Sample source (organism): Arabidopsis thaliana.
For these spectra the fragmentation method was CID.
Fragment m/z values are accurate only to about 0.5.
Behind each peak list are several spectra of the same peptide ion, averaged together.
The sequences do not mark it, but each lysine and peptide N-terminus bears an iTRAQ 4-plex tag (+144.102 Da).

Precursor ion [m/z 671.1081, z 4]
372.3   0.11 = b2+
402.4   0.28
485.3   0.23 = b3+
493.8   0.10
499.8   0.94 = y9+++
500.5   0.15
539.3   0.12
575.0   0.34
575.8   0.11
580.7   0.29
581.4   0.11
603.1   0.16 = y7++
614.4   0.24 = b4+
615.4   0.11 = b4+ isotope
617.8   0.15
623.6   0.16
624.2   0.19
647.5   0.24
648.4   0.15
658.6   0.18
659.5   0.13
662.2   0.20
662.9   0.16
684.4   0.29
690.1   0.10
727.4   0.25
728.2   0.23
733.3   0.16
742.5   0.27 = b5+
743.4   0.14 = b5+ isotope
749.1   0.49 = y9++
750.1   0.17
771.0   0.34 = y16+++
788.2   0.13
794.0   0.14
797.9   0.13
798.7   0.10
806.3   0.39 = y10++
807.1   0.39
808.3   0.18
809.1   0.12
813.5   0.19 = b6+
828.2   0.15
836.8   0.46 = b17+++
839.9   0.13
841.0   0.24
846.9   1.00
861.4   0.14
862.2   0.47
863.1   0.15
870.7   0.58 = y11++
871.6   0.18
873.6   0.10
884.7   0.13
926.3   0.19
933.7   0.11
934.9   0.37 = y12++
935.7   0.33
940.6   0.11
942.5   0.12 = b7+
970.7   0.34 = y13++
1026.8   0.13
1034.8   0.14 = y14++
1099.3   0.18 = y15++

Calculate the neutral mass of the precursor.
2680.403 Da, which is the difference m/z − 1.00728 multiplied by 4.

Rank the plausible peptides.
NLIEQAEQDYEKEKLNER
Est. probability: 99%
Next best: none close